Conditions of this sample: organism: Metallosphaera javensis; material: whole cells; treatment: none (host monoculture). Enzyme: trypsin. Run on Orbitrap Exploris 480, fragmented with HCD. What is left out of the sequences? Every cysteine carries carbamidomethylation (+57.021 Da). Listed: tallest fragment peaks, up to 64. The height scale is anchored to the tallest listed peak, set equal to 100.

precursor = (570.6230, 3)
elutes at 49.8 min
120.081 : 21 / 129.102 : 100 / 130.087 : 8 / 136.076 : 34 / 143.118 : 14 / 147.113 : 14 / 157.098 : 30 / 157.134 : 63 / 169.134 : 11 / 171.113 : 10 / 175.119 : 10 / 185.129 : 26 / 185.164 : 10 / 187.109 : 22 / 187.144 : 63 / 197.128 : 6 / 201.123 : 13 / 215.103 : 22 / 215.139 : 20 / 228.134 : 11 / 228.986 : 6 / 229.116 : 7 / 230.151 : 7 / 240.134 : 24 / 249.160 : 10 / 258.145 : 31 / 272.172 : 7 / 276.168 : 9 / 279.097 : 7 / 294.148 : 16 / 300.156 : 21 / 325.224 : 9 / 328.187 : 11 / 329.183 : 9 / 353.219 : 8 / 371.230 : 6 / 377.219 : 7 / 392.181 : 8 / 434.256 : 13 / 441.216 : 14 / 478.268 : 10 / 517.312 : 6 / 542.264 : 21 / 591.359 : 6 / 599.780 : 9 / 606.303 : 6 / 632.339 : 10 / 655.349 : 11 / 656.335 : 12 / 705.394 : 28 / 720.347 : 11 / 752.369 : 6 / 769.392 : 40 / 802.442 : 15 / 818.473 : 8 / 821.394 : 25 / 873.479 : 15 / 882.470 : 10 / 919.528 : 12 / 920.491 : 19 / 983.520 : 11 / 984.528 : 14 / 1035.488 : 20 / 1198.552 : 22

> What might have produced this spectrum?
  ALDVIYDVTNGDMRK 99%

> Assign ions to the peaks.
mz,ion
129.102,y1-18
130.087,y1-17
136.076,imm. Y
147.113,y1
157.134,a2
185.129,b2
300.156,b3
328.187,int(LDV)
392.181,int(IYD)
434.256,y3
599.780,y10^2
606.303,y5
720.347,y6
821.394,y7
1035.488,y9
1198.552,y10

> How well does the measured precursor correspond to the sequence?
We calculate m/z 570.6224, so the error is +1.0 ppm.

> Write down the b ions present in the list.
b2 and b3.

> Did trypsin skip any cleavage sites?
1 missed: after R14.